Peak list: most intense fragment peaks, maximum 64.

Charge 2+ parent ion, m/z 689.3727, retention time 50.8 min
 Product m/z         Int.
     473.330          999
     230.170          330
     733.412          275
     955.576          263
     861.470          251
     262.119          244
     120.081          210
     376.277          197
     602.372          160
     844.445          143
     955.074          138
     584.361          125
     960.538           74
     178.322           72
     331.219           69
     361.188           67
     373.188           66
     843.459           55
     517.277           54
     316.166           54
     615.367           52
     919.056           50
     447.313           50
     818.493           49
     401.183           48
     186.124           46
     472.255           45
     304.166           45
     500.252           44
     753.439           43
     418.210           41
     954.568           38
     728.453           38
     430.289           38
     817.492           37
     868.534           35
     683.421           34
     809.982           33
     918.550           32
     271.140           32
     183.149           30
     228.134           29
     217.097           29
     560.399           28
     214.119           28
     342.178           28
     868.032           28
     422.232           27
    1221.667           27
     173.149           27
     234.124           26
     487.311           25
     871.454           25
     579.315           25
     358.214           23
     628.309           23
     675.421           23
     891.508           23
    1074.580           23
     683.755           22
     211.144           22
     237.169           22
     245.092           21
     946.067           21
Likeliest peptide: GVFNVQMEPK(+229.16) (99%)
PTMs: a TMT 6/10/11-plex tag on K10
Elemental formula: C59[13C]4H101N14[15N]O17S
Theoretical neutral mass: 1376.7325 Da
Share of listed intensity explained: 69%
Bond coverage: 7 of 9
Protein match: Eukaryotic translation initiation factor 2 subunit 1 (EIF2S1, P05198)
Location: 267-276
Order not fixed by the main ion series: G1-F3
Assigned peaks: 120.081: immonium F | 186.124: internal NV-CO | 214.119: internal NV | 228.134: internal VQ | 230.170: whole tag | 234.124: internal FN-CO | 262.119: internal FN | 304.166: b3 | 342.178: internal NVQ | 361.188: internal VFN | 376.277: y1 | 401.183: b4-NH3 | 418.210: b4 | 422.232: y5-H2O²⁺ | 472.255: y6-NH3²⁺ | 473.330: y2 | 500.252: b5-NH3 | 517.277: b5 | 584.361: y3-H2O | 602.372: y3 | 628.309: b6-NH3 | 733.412: y4 | 843.459: y5-H2O | 844.445: y5-NH3 | 861.470: y5 | 960.538: y6 | 1074.580: y7

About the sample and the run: Sample origin: Homo sapiens. The sample: material: cultured cells. The sample was digested using trypsin. These are HCD spectra acquired on Orbitrap Fusion Lumos.